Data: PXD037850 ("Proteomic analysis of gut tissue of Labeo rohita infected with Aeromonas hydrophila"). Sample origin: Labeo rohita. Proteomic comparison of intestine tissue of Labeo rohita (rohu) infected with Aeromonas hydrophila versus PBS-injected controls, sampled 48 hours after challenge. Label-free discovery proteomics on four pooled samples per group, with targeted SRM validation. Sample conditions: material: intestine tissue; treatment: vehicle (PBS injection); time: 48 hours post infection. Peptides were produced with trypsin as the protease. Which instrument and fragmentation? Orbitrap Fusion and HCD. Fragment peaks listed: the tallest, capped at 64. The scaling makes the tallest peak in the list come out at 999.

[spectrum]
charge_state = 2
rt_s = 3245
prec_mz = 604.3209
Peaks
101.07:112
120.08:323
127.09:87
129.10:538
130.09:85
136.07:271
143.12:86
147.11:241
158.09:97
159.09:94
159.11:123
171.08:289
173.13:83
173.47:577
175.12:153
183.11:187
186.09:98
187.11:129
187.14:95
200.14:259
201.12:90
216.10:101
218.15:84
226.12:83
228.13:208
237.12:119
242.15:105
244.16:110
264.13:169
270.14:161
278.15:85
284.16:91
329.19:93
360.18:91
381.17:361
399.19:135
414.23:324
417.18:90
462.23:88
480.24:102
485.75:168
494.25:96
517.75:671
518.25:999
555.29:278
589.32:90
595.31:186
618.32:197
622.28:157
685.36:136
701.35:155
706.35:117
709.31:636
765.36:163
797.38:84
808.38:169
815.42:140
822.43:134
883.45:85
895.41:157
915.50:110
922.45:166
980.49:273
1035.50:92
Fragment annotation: 101.07 = a1 | 120.08 = imm F | 129.10 = y1-H2O | 130.09 = y1-NH3 | 147.11 = y1 | 200.14 = a2 | 201.12 = y2-NH3 | 218.15 = y2 | 228.13 = b2 | 494.25 = y4 | 595.31 = precursor-H2O++ | 822.43 = y7 | 980.49 = y9
Candidate sequences:
#1 QVSASQLFEAK, near certain
Modifications: none
Share of listed intensity explained: 22%
Cleavages seen: 5 of 10
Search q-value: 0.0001
From protein: Epiplakin-like protein (ROHU_003980, A0A498NQT4)